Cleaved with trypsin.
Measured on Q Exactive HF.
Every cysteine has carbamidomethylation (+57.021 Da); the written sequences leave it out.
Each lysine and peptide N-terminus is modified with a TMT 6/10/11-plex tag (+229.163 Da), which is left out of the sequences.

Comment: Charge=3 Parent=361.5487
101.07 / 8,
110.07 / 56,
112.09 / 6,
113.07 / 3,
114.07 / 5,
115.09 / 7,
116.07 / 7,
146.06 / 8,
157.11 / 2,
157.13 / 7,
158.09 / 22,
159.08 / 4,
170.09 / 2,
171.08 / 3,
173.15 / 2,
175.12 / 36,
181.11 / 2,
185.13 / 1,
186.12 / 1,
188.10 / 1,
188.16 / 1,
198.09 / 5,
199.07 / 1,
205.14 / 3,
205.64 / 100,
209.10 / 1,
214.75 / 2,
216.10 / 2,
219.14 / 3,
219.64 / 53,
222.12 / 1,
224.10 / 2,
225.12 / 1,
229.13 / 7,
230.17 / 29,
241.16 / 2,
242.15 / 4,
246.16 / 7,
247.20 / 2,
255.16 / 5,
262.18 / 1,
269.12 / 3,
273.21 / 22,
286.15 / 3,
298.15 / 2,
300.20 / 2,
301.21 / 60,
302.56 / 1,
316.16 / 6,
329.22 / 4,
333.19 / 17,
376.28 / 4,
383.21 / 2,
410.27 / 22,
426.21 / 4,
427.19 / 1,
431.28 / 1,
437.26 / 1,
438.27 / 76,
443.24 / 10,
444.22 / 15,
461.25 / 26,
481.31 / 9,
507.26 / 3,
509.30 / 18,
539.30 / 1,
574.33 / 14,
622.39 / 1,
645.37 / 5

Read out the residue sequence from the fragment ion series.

Precursor neutral mass is 1081.624 Da (m/z 361.5487, charge state 3+).

The y ladder begins at 19.018 (water plus a proton) and is read from the C-terminus:
y1 175.12: +156.10 = R
y2 246.16: +71.04 = A
y3 333.19: +87.03 = S
y4 461.25: +128.06 = Q
y5 574.33: +113.08 = L/I
y6 645.37: +71.04 = A
From: last y ion; to: whole peptide (MH+); difference: 437.26 = a gap that may be A + H, after taking off the terminal +229.16 (this step gives no order)

We read the b series from the N-terminus, starting from a proton (1.007):
b1 301.21: +300.20 = A with the terminal +229.16
b2 438.27: +137.06 = H
b3 509.30: +71.03 = A
b4 622.39: +113.09 = L/I

AHALQSAR, calculated mass 1081.620 Da, is the peptide that was matched. These steps cannot tell L from I.

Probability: 99%
Peak labels: 175.12 y1; 246.16 y2; 333.19 y3; 461.25 y4; 574.33 y5; 645.37 y6; 301.21 b1; 438.27 b2; 219.64 b2²⁺; 509.30 b3; 255.16 b3²⁺; 622.39 b4; 157.11 y1-H2O; 158.09 y1-NH3; 229.13 y2-NH3; 316.16 y3-NH3; 443.24 y4-H2O; 444.22 y4-NH3; 222.12 y4-H2O²⁺; 383.21 y7-NH3²⁺; 273.21 a1; 410.27 a2; 481.31 a3; 157.13 int. AL-CO; 159.08 int. SA; 181.11 int. HA-CO; 185.13 int. AL; 188.10 int. QS-CO; 198.09 int. QS-H2O; 209.10 int. HA; 216.10 int. QS; 242.15 int. LQ; 101.07 imm(Q); 110.07 imm(H); 112.09 imm(R-NH3); 230.17 cleaved tag